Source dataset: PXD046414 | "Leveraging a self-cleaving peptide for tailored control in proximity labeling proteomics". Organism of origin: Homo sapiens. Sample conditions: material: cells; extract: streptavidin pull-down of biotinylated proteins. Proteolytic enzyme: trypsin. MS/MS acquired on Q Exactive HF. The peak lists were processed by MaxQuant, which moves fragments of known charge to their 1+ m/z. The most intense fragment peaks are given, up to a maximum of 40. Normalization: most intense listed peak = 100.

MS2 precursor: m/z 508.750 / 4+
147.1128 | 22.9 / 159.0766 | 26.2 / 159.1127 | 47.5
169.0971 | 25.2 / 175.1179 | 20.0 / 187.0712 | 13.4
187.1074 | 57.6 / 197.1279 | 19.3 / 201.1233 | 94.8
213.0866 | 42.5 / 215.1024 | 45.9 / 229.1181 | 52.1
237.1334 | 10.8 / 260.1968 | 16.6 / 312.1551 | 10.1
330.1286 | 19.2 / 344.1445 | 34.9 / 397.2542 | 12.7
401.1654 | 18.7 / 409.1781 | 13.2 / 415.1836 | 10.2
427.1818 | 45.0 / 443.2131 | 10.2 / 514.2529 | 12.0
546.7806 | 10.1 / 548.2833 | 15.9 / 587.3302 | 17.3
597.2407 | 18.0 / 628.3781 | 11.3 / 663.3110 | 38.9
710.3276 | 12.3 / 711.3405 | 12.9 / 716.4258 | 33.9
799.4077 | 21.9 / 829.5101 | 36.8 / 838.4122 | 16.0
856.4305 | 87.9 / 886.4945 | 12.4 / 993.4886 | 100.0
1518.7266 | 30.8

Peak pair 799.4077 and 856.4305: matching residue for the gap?
gap=57.0228; residue=glycine (G); residue mass=57.0215

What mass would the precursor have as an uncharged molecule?
2030.971 Da [(m/z − 1.00728) × 4].

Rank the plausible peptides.
VDIDAPDVDVHGPDW(kyn)HLK
Estimated probability: 90%
Close rivals: none in contention

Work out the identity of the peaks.
147.1128: y1, 260.1968: y2, 397.2542: y3, 587.3302: y4, 799.4077: y6, 856.4305: y7, 993.4886: y8, 546.7806: y9 2+, 711.3405: y12 2+, 1518.7266: y13, 215.1024: b2, 443.2131: b4, 514.2529: b5, 838.4122: y7-H2O, 187.1074: a2, 159.0766: internal DA-CO, 169.0971: internal AP, 187.0712: internal DA, 201.1233: internal DI-CO, 213.0866: internal PD, 229.1181: internal DI, 237.1334: internal VH, 312.1551: internal PDV, 330.1286: internal DVD, 344.1445: internal DID, 415.1836: internal DIDA, 427.1818: internal PDVD, 663.3110: internal PDVDVH